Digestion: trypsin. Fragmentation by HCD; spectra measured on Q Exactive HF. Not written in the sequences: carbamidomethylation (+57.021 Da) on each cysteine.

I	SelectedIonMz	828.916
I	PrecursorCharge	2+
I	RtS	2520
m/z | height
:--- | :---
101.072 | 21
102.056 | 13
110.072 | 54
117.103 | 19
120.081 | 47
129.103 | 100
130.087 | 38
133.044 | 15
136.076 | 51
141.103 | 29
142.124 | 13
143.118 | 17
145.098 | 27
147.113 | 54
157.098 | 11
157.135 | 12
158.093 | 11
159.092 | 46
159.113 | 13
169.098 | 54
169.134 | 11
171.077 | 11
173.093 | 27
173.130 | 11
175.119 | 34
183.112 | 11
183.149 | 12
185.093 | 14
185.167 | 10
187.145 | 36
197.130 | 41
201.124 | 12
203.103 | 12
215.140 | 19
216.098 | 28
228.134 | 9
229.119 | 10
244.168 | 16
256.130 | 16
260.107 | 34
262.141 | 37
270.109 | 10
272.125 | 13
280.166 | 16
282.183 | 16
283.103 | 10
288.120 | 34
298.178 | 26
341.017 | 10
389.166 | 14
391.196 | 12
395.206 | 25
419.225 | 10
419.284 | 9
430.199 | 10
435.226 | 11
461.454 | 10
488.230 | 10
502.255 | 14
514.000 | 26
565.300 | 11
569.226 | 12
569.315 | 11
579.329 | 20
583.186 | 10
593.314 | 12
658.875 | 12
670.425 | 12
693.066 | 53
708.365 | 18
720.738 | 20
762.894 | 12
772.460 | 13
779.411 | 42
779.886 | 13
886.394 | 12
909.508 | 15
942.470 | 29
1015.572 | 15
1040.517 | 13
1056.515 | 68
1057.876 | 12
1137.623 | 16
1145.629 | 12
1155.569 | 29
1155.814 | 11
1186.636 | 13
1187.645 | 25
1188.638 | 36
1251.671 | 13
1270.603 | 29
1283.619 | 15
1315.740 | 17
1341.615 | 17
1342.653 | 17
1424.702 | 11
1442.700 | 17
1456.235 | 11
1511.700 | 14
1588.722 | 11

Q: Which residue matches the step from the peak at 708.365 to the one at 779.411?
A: Taking the difference yields 71.046, in agreement with alanine (A), residue mass 71.037.

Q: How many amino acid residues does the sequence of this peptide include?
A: It contains 15 residues.

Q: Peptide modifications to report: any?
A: Modifications to report: none.

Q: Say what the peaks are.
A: imm(E) (102.056), imm(Y) (136.076), y1-NH3 (158.093), y1 (175.119), a2 (187.145), b2-H2O (197.130), b2 (215.140), internal-TAD-H2O (270.109), internal-AEA (272.125), internal-TAD (288.120), b3-H2O (298.178), internal-TTAD (389.166), y3 (395.206), b5 (502.255), y5 (579.329), y6 (708.365), y7 (779.411), y8 (942.470), y9 (1056.515), y10 (1155.569), y11 (1270.603), y13-H2O (1424.702), y13 (1442.700)

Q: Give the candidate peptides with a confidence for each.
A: LTTADVNYAEALGYR
Chance of being right: 99%